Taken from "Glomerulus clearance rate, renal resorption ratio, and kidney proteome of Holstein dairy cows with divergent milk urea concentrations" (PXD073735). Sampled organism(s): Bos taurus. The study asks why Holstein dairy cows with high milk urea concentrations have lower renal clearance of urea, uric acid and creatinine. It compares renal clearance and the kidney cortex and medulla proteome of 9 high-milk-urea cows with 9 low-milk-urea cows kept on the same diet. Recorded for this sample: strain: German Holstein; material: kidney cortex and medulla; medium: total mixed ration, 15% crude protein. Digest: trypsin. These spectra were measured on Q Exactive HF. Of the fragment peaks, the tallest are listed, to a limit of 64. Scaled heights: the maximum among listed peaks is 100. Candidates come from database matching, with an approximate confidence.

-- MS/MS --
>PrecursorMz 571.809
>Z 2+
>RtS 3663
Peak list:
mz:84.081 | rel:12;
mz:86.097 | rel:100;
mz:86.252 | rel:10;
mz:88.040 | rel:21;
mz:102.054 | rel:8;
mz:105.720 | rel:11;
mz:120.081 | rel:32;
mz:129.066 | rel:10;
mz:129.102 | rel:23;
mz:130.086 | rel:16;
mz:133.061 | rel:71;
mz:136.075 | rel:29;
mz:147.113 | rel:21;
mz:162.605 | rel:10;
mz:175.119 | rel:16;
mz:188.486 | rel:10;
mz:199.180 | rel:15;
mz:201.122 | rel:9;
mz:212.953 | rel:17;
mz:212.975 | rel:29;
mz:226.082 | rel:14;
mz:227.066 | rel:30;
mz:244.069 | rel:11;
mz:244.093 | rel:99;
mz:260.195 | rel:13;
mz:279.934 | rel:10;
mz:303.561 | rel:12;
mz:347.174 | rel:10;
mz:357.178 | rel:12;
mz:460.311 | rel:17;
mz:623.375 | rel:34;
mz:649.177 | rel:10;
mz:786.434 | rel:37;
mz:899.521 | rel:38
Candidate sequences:
* DQLYYSLLK (firm, 99%)
Backbone bonds with an ion: 6 of 8 | Protein: Leucine-rich PPR motif-containing protein, mitochondrial (LRPPRC, A0AAA9SR44) | Observed mass: 1141.603 Da
Annotation:
147.113,y1
260.195,y2
460.311,y4
623.375,y5
786.434,y6
899.521,y7
244.093,b2
357.178,b3
129.102,y1-H2O
130.086,y1-NH3
226.082,b2-H2O
227.066,b2-NH3
88.040,a1
201.122,int SL
84.081,imm. K-NH3
86.097,imm. L/I
136.075,imm. Y